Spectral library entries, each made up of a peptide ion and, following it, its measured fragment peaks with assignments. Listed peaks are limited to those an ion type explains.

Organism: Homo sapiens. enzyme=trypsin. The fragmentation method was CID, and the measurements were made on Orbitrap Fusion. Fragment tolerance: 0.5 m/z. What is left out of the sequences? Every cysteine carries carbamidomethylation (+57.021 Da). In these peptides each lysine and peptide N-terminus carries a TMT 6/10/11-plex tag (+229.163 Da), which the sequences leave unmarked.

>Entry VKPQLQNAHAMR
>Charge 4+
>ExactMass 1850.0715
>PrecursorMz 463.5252
| Ion m/z | rel. int. | ion |
| --- | --- | --- |
| 456.27 | 100 | b4++ |
| 514.27 | 38 | y4 |
| 512.96 | 38 | b5++ |
| 634.18 | 37 | b7++ |
| 377.20 | 35 | y3 |
| 576.91 | 29 | b6++ |
| 669.46 | 28 | b8++ or b2-NH3 |
| 343.87 | 19 | b2++ |
| 585.32 | 14 | y5 |
| 350.47 | 13 | y6++ |
| 699.20 | 11 | y6 |
| 414.51 | 9 | y7++ |
| 459.21 | 9 | precursor-H2O++++ |
| 515.27 | 7 | y4 isotope |
//
Match probability: 99%

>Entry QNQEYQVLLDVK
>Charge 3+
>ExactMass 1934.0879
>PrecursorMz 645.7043
| Ion m/z | rel. int. | ion |
| --- | --- | --- |
| 616.99 | 100 | b8++ |
| 560.61 | 94 | b7++ |
| 673.68 | 69 | b9++ |
| 780.70 | 62 | b11++ |
| 376.34 | 46 | y1 |
| 590.38 | 38 | y3 |
| 731.24 | 34 | b10++ |
| 703.57 | 27 | y4 |
| 475.41 | 23 | y2 |
| 510.92 | 15 | b6++ |
| 591.43 | 9 | y3 isotope |
| 816.40 | 6 | y5 |
| 377.43 | 5 | y1 isotope |
| 476.57 | 4 | y2 isotope |
| 729.30 | 4 | b4 |
| 685.44 | 3 | y4-H2O |
| 817.51 | 2 | y5 isotope |
//
Match probability: 99%